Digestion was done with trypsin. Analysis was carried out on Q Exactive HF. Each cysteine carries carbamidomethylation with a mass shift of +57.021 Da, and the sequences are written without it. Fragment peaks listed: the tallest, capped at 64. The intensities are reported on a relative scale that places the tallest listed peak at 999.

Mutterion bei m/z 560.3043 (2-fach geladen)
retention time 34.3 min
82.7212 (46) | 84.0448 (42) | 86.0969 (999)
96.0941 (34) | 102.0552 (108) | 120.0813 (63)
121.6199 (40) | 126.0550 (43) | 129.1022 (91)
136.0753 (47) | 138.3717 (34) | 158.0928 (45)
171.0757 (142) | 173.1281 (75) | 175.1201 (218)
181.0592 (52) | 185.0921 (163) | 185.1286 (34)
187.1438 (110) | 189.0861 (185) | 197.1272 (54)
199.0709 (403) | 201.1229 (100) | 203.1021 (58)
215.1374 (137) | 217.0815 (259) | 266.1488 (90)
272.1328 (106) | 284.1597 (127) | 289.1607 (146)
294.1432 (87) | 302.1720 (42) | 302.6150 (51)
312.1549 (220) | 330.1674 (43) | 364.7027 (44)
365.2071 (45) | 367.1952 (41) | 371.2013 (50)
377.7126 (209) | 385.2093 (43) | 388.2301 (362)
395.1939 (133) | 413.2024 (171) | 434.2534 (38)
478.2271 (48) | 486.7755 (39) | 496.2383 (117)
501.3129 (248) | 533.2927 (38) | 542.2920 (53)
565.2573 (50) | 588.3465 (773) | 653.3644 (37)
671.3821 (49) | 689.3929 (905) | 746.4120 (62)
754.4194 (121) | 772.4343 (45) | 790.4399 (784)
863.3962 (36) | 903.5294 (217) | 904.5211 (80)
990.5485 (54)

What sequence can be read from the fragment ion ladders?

The neutral mass calculated from the precursor m/z 560.3043 and charge 2+ is 1118.594 Da.

The y ladder begins at 19.018 (water plus a proton) and is read from the C-terminus:
y1 175.1201: +156.1023 = R
y2 289.1607: +114.0406 = N
y3 388.2301: +99.0694 = V
y4 501.3129: +113.0828 = L/I
y5 588.3465: +87.0336 = S
y6 689.3929: +101.0464 = T
y7 790.4399: +101.0470 = T
y8 903.5294: +113.0895 = L/I
y9 990.5485: +87.0191 = S
Last y ion to MH+: 129.05 = E

For the b series, read from the N-terminus and start from a proton (1.007):
b2 217.0815: +216.0742 = tentatively D + T, or E + S, order unknown
b3 330.1674: +113.0859 = L/I

The matching sequence is ESLTTSIVNR, which has a calculated mass of 1118.593 Da. The steps do not tell L from I, so the letters chosen there are not shown by the ladders.

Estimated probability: 99%
Annotation:
175.1201: y1 +R
289.1607: y2 +N
388.2301: y3 +V
501.3129: y4 +I
588.3465: y5 +S
689.3929: y6 +T
790.4399: y7 +T
903.5294: y8 +L
990.5485: y9 +S
217.0815: b2 +ES
330.1674: b3 +L
158.0928: y1-NH3
272.1328: y2-NH3
371.2013: y3-NH3
671.3821: y6-H2O
772.4343: y7-H2O
486.7755: y9-H2O 2+
199.0709: b2-H2O
312.1549: b3-H2O
413.2024: b4-H2O
102.0552: a1
189.0861: a2
302.1720: a3
173.1281: internal SL-CO
185.0921: internal TT-H2O
187.1438: internal LT-CO
197.1272: internal LT-H2O
201.1229: internal SL
203.1021: internal TT
215.1374: internal LT
84.0448: imm(E-H2O)
86.0969: imm(L/I)